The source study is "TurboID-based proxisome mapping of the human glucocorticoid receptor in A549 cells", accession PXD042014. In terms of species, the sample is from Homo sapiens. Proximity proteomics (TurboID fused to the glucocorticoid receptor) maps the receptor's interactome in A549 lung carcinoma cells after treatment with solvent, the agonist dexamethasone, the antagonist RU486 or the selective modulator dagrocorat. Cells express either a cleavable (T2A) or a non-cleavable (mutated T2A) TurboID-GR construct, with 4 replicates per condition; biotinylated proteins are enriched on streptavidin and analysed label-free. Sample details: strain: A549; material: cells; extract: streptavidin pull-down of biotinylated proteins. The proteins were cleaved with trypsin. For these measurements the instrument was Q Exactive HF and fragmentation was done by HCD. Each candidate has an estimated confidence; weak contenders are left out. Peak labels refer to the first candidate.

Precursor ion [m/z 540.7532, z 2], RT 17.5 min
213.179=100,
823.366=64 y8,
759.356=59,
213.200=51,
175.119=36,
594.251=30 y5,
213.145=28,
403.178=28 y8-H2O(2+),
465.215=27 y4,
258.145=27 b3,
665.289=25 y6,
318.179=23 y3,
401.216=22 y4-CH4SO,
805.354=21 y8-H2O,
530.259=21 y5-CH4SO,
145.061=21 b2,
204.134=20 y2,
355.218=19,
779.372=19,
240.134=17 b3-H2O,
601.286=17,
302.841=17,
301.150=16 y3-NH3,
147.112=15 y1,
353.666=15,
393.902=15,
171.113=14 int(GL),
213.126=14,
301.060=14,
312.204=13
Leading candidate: SGLGTAEM(+15.99)NGK
ID confidence: high, 99%
Mods: oxidation on M8
Calculated mass: 1079.4917 Da
Precursor mass error: +0.1 ppm
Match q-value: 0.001
Protein: Influenza virus NS1A-binding protein (IVNS1ABP, Q9Y6Y0)
Protein positions: 359-369
Taxon: Homo sapiens